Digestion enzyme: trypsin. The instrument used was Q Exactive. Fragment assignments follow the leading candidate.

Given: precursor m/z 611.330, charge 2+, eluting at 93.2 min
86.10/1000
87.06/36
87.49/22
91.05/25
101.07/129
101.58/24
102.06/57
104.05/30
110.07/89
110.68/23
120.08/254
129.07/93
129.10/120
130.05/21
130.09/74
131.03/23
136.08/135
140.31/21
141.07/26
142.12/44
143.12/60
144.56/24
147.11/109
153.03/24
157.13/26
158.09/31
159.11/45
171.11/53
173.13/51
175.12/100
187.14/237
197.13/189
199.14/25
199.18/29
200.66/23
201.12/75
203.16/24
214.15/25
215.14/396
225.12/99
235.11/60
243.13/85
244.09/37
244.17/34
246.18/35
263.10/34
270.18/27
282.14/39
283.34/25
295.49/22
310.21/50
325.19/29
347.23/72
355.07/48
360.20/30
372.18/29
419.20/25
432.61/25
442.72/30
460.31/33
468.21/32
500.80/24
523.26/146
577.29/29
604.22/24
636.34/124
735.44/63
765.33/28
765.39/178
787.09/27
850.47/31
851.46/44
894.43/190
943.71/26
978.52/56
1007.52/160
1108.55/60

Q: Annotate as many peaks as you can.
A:
  86.10 Imm-L/I
  87.06 Imm-N
  102.06 Imm-E
  136.08 Imm-Y
  158.09 y1-NH3
  175.12 y1
  187.14 a2
  197.13 b2-H2O
  215.14 b2
  225.12 int. IE-H2O
  243.13 int. IE
  310.21 b3-H2O
  360.20 y3
  372.18 int. IEE
  523.26 y4
  636.34 y5
  765.39 y6
  894.43 y7
  1007.52 y8

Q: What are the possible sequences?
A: ITIEELYNAR
Estimated confidence: almost certain
Runners-up: -

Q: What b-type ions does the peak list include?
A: b2.

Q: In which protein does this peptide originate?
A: Plectin b (plecb, A0A8C4DZ82), residues 4776 to 4785.

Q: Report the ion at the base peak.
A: Peak m/z 86.10 -> Imm-L/I: the immonium ion of leucine or isoleucine.

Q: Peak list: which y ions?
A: y1, y3, y4, y5, y6, y7 and y8.